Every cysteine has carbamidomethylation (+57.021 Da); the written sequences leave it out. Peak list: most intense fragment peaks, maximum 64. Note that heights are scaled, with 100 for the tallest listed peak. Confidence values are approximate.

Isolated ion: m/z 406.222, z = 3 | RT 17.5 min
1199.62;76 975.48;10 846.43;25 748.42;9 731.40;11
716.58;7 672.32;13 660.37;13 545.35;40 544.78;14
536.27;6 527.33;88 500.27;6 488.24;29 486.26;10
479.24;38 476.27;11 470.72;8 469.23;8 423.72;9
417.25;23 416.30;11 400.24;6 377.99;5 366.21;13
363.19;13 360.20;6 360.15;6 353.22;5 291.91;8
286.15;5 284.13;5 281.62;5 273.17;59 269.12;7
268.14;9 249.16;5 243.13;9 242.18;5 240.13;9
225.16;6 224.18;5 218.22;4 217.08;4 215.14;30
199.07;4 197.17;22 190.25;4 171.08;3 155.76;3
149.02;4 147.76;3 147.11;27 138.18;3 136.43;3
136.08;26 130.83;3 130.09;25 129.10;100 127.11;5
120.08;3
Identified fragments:
y1 +K	147.11
y3 +RL	416.30
y4 +E	545.35
y4++	273.17
y5 +D	660.37
y6 +A	731.40
y6++	366.21
y7 +D	846.43
y7++	423.72
y8 +E	975.48
y8++	488.24
y9++ +L	544.78
b2 +KL	242.18
b4 +ED	486.26
b6 +AD	672.32
b8++ +ER	479.24
y1-H2O	129.10
y1-NH3	130.09
y4-H2O	527.33
y9-NH3++	536.27
b2-H2O	224.18
b2-NH3	225.16
b3-H2O	353.22
b4-NH3	469.23
b8-NH3++	470.72
LE-CO internal	215.14
LE internal	243.13
ER-H2O internal	268.14
ER internal	286.15
Leading candidate: KLEDADERLK (prob. 99%)
Modifications: none
Backbone bonds with an ion: 9 of 9
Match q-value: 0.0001
From protein: P-type sodium-transporting ATPase4 (ATP4, A0A143ZZK9)
Protein positions: 722-731
Neutral mass: 1215.644 Da
Residues the ladder does not order: none

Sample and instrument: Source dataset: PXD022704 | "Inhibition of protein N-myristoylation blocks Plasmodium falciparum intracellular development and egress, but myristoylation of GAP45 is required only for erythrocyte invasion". The sample was taken from Plasmodium falciparum 3D7. Cleaved with trypsin. Instrument = Q Exactive.